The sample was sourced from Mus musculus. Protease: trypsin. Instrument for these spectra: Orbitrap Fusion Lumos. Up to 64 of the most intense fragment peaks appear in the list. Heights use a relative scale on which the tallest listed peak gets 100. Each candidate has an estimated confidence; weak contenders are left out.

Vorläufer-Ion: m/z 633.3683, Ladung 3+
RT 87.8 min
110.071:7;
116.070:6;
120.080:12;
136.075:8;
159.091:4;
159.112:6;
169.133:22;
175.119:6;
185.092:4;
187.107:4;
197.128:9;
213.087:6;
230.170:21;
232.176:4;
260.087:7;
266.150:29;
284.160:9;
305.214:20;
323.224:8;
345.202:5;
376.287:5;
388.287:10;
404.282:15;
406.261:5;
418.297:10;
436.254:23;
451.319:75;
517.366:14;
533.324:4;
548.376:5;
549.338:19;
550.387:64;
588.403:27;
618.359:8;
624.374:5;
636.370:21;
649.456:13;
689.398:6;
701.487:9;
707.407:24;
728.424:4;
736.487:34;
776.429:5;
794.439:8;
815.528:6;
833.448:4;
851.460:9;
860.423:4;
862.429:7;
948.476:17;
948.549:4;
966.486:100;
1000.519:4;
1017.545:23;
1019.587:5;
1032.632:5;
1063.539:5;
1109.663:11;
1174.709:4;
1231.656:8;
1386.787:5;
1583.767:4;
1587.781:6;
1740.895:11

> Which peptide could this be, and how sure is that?
(tmtpro)-MLSASGDPVSVVK(tmtpro)
Confidence: almost certain, 99%

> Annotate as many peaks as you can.
966.486	b7
451.319	y1
550.387	y2
736.487	y4
266.150	int(PVS-H2O)
707.407	b4
436.254	b1
169.133	int(PV-CO)
636.370	b3
305.214	tag ion
549.338	b2
948.476	b7-H2O
649.456	y3
851.460	b6
197.128	int(PV)
284.160	int(PVS)
618.359	b3-H2O
794.439	b5
260.087	int(SGD)
159.112	int(VS-CO)
689.398	b4-H2O
213.087	int(DP)
776.429	b5-H2O
1063.539	b8
187.107	int(VS)
833.448	b6-H2O
185.092	int(DP-CO)

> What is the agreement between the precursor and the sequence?
The m/z should be 633.3686 in theory, so the error is -0.5 ppm.

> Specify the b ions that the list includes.
b1, b2, b3, b4, b5, b6, b7 and b8.